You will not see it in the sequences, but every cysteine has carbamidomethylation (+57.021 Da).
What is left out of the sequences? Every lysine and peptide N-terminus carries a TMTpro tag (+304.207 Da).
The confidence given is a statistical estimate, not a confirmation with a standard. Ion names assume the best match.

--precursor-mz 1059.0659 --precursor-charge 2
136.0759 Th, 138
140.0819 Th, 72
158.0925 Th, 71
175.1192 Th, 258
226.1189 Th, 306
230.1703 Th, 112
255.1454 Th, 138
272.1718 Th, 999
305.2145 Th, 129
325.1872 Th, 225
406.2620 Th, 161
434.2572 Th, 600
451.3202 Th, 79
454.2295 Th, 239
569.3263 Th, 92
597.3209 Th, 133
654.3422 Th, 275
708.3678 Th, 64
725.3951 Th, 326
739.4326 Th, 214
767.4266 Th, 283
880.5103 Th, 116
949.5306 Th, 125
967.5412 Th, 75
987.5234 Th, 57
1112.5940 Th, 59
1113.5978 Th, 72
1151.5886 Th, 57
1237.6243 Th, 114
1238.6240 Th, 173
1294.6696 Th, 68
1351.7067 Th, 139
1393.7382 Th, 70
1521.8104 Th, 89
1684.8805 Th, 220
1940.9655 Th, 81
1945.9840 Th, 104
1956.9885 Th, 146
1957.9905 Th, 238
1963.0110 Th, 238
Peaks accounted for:
175.1192  y1
272.1718  y2
725.3951  y6
987.5234  y8
1237.6243  y10
434.2572  b1
597.3209  b2
654.3422  b3
767.4266  b4
880.5103  b5
967.5412  b6
158.0925  y1-NH3
255.1454  y2-NH3
708.3678  y6-NH3
949.5306  b6-H2O
1112.5940  b7-H2O
406.2620  a1
569.3263  a2
739.4326  a4
226.1189  int. PQ
325.1872  int. VPQ
454.2295  int. PQVE
136.0759  immonium Y
305.2145  cleaved tag
1113.5978  b7-H2O M+1
1238.6240  y10 M+1
Peptide candidates:
- EYGLLSYYVPQVEPR 99%
Modified residues: only the fixed ones; Elemental formula: C93[13C]7H150N20[15N]2O28; Monoisotopic mass: 2116.1165 Da; Explained intensity: 76%; Bond coverage: 10 of 14; Protein match: Small ribosomal subunit protein mS40 (Mrps18b, F6Q5K7); Position in protein: 160-174; Protein's organism: Rattus norvegicus

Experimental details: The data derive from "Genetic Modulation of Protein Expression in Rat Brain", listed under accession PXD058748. Sample source (organism): Rattus norvegicus. Recorded for this sample: material: whole brain. Digested with trypsin. For these measurements the instrument was Orbitrap Fusion and fragmentation was done by HCD.